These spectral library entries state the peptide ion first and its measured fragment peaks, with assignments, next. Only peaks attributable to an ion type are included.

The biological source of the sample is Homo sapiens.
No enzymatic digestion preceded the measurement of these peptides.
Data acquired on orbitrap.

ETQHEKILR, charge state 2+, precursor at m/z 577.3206
84.081 : 2 "immonium K-17"
86.097 : 10 "immonium L/I"
101.071 : 9 "immonium Q"
110.072 : 11 "immonium H"
112.087 : 2 "immonium R-17"
175.119 : 16 "y1"
213.087 : 1 "b2-18"
288.204 : 6 "y2"
401.288 : 7 "y3"
478.204 : 2 "b4-18"
496.218 : 2 "b4"
529.384 : 15 "y4"
607.243 : 2 "b5-18"
658.424 : 24 "y5"
795.485 : 55 "y6"
848.422 : 2 "b7-18"
923.537 : 9 "y7"
979.512 : 2 "b8"
1024.592 : 16 "y8"
1153.630 : 100 "precursor"
Reliability: 99%

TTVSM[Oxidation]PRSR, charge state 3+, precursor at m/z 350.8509
74.060 : 21 "a1"
112.087 : 1 "immonium R-17"
175.107 : 14 "a2"
185.092 : 3 "b2-18"
203.103 : 8 "b2"
466.239 : 1 "y8-18(2+)"
498.279 : 8 "y4-17"
515.304 : 6 "y4"
732.346 : 1 "y6-17"
749.373 : 34 "y6"
784.443 : 100 "y7-64"
848.442 : 53 "y7"
885.492 : 52 "y8-64"
949.489 : 22 "y8"
Reliability: 98%

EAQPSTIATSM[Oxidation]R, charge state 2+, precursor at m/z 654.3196
101.070 : 47 "immonium Q"
157.098 : 3 "internal-PS-28"
173.092 : 5 "a2"
175.121 : 2 "y1"
183.077 : 16 "b2-18"
185.093 : 7 "internal-PS"
200.104 : 13 "internal-AQ"
201.087 : 4 "b2"
226.120 : 2 "internal-QP"
311.136 : 17 "b3-18"
329.145 : 11 "b3"
408.183 : 2 "b4-18"
409.187 : 6 "y3"
510.236 : 9 "y4"
517.275 : 11 "y5-64"
581.270 : 28 "y5"
630.360 : 3 "y6-64"
694.353 : 11 "y6"
731.410 : 2 "y7-64"
795.404 : 9 "y7"
818.440 : 4 "y8-64"
882.433 : 8 "y8"
915.489 : 88 "y9-64"
961.469 : 3 "y9-18"
979.488 : 100 "y9"
1089.538 : 18 "y10-18"
Reliability: 99%

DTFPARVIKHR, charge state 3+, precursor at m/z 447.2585
120.081 : 22 "immonium F"
175.119 : 7 "y1"
189.087 : 8 "a2"
199.071 : 2 "b2-18"
217.082 : 5 "b2"
312.180 : 1 "y2"
346.142 : 2 "b3-18"
375.235 : 2 "y9(3+)"
879.561 : 6 "y7"
959.590 : 9 "y8-17"
976.618 : 100 "y8"
1106.661 : 5 "y9-17"
1123.685 : 50 "y9"
1224.737 : 2 "y10"
Reliability: 99%

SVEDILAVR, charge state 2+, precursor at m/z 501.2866
72.082 : 9 "immonium V"
84.046 : 1 "immonium E-18"
86.097 : 15 "immonium L/I"
102.056 : 2 "immonium E"
158.091 : 2 "y1-17"
159.113 : 99 "a2"
175.119 : 10 "y1"
187.108 : 33 "b2"
201.125 : 3 "internal-VE-28"
227.067 : 1 "internal-ED-18"
229.119 : 2 "internal-VE"
245.077 : 2 "internal-ED"
274.188 : 4 "y2"
316.151 : 2 "b3"
328.199 : 2 "y3-17"
345.225 : 14 "y3"
358.163 : 2 "internal-EDI"
431.179 : 4 "b4"
458.310 : 24 "y4"
571.393 : 27 "y5"
686.420 : 32 "y6"
797.456 : 8 "y7-18"
815.464 : 100 "y7"
Reliability: 99%

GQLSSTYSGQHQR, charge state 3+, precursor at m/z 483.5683
110.072 : 4 "immonium H"
136.076 : 16 "immonium Y"
147.077 : 3 "internal-SS-28"
158.091 : 4 "a2"
169.061 : 37 "b2-17"
173.129 : 6 "internal-LS-28"
175.073 : 3 "internal-SS"
175.120 : 12 "y1"
186.088 : 74 "b2"
189.087 : 3 "internal-ST"
201.124 : 8 "internal-LS"
237.124 : 11 "internal-TY-28"
265.118 : 3 "internal-TY"
299.172 : 5 "b3"
303.179 : 14 "y2"
440.237 : 18 "y3"
568.297 : 5 "y4"
608.289 : 3 "y5-17"
623.306 : 3 "y11-18(2+)"
625.317 : 38 "y5"
694.339 : 3 "y6-18"
695.321 : 7 "y6-17"
712.350 : 100 "y6"
857.397 : 5 "y7-18"
858.387 : 3 "y7-17"
875.414 : 81 "y7"
976.460 : 51 "y8"
1045.485 : 9 "y9-18"
1063.492 : 50 "y9"
1132.514 : 11 "y10-18"
1150.524 : 65 "y10"
1246.589 : 4 "y11-17"
1263.611 : 23 "y11"
1373.656 : 5 "y12-18"
Reliability: 99%